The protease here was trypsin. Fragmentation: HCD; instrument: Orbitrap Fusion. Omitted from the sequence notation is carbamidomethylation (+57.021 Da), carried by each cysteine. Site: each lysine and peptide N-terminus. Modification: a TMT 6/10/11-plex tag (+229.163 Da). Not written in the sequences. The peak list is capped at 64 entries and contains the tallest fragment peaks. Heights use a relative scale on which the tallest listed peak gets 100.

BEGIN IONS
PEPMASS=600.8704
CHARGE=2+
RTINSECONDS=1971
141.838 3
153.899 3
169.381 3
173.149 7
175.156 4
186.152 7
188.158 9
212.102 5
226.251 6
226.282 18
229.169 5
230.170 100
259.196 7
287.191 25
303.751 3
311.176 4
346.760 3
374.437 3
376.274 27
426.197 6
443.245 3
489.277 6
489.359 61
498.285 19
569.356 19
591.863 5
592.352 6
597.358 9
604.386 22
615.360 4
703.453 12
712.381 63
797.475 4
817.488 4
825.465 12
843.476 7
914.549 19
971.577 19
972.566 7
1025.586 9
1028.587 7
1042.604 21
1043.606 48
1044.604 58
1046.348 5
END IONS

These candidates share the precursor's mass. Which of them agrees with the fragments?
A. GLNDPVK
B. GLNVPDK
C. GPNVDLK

The answer is C. Matched fragment ions of the b and y series: 4 for A, 4 for B and 10 for C.

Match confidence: 99%
Peak labels: {"376.27": "y1 +K", "489.36": "y2 +L", "604.39": "y3 +D", "703.45": "y4 +V", "914.55": "y6 +PN", "287.19": "b1 +G", "498.29": "b3 +PN", "597.36": "b4 +V", "712.38": "b5 +D", "825.47": "b6 +L", "259.20": "a1", "569.36": "a4", "797.48": "a6", "591.86": "precursor-H2O(2+)", "592.35": "precursor-NH3(2+)", "212.10": "internal PN", "426.20": "internal PNVD", "230.17": "whole tag"}